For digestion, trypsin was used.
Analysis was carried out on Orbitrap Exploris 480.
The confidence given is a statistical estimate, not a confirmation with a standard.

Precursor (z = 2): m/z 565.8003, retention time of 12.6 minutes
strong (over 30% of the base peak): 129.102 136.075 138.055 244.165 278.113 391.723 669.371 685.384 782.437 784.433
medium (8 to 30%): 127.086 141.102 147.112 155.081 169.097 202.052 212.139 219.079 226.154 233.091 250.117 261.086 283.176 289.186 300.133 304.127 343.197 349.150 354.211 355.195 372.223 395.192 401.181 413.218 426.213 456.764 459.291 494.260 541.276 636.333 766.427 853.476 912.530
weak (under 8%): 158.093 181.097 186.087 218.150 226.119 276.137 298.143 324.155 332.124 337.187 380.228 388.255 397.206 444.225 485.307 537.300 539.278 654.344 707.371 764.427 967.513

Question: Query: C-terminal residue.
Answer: Lysine, written K.

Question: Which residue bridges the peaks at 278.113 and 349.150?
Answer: Taking the difference yields 71.037, in agreement with alanine (A), residue mass 71.037.

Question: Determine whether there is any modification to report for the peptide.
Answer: No.

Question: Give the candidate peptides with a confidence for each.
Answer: YNAPPEAVAAK
Probability: 90%
Other contenders: -

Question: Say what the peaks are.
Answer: 129.102 = y1-H2O; 136.075 = immonium Y; 141.102 = int(AP-CO); 147.112 = y1; 158.093 = int(NA-CO); 169.097 = int(AP); 186.087 = int(NA); 218.150 = y2; 250.117 = a2; 261.086 = b2-NH3; 278.113 = b2; 289.186 = y3; 324.155 = int(PPE); 332.124 = b3-NH3; 343.197 = y7 2+; 349.150 = b3; 388.255 = y4; 391.723 = y8 2+; 395.192 = int(APPE); 397.206 = int(PEAV); 459.291 = y5; 494.260 = int(PPEAV); 539.278 = int(PEAVAA); 685.384 = y7; 764.427 = y8-H2O; 782.437 = y8; 853.476 = y9; 967.513 = y10

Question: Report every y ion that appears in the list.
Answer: y1, y2, y3, y4, y5, y7, y8, y9 and y10.

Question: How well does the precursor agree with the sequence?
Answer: m/z (calc) = 565.7957; error = +8.2 ppm.

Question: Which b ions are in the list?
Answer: b2 and b3.

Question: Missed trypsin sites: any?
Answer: No site was missed.